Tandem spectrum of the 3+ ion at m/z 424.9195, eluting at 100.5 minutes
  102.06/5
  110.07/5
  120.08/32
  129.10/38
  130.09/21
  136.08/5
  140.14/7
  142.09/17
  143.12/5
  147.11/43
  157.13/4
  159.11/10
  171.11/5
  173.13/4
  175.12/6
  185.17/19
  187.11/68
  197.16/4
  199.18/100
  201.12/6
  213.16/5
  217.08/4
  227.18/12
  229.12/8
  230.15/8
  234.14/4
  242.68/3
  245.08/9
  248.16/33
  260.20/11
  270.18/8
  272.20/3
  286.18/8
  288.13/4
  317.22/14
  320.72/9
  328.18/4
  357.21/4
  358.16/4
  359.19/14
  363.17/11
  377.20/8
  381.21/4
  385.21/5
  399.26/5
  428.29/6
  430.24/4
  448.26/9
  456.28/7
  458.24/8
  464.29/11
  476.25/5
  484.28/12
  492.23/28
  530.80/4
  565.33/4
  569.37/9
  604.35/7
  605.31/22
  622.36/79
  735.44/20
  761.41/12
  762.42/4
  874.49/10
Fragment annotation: 147.11 = y1, 129.10 = y1-H2O, 248.16 = y2, 492.23 = y4, 605.31 = y5, 130.09 = y1-NH3, 185.17 = a2, 359.19 = y3-H2O, 761.41 = y7, 874.49 = y8, 569.37 = b5, 230.15 = y2-H2O, 270.18 = internal-IGV, 377.20 = y3, 456.28 = internal-VK[Carboxymethyl]IG, 213.16 = b2, 102.06 = immonium E, 385.21 = internal-GVLD, 399.26 = b3, 357.21 = internal-K[Carboxymethyl]IG, 530.80 = y9 2+, 358.16 = internal-LDE
Proposed sequence: LVK[Carboxymethyl]IGVLDETK
Est. probability: 75%
Could also be: something else 25%

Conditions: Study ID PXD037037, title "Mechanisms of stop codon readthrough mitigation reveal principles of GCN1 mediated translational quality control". Organisms in this study: Caenorhabditis elegans and Homo sapiens. Digestion protease: trypsin. The fragmentation method was HCD, and the measurements were made on Q Exactive HF.